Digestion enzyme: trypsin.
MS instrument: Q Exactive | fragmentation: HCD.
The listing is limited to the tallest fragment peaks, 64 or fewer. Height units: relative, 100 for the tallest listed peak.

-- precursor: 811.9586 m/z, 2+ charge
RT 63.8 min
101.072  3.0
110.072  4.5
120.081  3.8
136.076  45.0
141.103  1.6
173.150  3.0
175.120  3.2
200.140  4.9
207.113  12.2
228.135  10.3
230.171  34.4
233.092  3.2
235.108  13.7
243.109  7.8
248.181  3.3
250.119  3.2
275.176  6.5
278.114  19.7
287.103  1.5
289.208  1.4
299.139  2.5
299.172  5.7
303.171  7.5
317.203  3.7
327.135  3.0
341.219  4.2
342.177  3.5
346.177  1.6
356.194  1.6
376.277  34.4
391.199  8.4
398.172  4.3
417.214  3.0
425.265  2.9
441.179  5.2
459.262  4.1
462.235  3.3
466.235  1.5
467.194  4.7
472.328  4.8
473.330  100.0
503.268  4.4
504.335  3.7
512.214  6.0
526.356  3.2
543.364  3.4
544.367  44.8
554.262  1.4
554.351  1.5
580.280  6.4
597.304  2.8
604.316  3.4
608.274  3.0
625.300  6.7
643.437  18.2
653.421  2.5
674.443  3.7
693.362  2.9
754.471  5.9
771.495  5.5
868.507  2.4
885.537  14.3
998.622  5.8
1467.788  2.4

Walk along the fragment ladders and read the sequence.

The precursor has m/z 811.9586 and charge 2+, which gives a neutral mass of 1621.903 Da.

y series, reading in from the C-terminus, initial value water plus a proton (19.018):
y1 376.277: +357.259 = K(+229.16)
y2 473.330: +97.053 = P
y3 544.367: +71.037 = A
y4 643.437: +99.070 = V
y5 771.495: +128.058 = Q
y6 885.537: +114.042 = N
y7 998.622: +113.085 = L/I
Subtract the last y ion from the whole peptide (MH+): 624.29 = residues left unassigned

b series, read from the N-terminus, beginning at a proton (1.007):
b2 235.108: +234.101 = a mass that would fit A + Y, or F + S, or H + P
b3 398.172: +163.064 = Y
b4 512.214: +114.042 = N
b5 625.300: +113.086 = L/I

So far the sequence reads (234.101 Da)YNLLNQVAPK(tmt), with masses in place of the unread parts. Each L may be isoleucine.

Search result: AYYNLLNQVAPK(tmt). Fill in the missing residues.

AY weighs 234.100, for the gap of 234.101.
Whole peptide: calculated 1621.903 Da, measured 1621.903.

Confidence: 99%
Interpreted peaks: 473.33 [y2], 136.08 [Imm-Y], 544.37 [y3], 376.28 [y1], 230.17 [intact tag], 278.11 [int YN], 643.44 [y4], 885.54 [y6], 235.11 [b2], 207.11 [a2], 228.14 [int NL], 391.20 [int YNL], 243.11 [int NQ], 625.30 [b5], 512.21 [b4], 754.47 [y5-NH3], 998.62 [y7], 299.17 [int QVA], 771.50 [y5], 441.18 [int YYN], 200.14 [int NL-CO], 398.17 [b3], 341.22 [int NLL], 342.18 [int NQV], 526.36 [y3-H2O], 250.12 [int YN-CO], 608.27 [b5-NH3], 327.14 [int YY], 101.07 [Imm-Q], 597.30 [a5], 299.14 [int YY-CO], 868.51 [y6-NH3], 356.19 [int LNQ], 554.26 [int YYNL]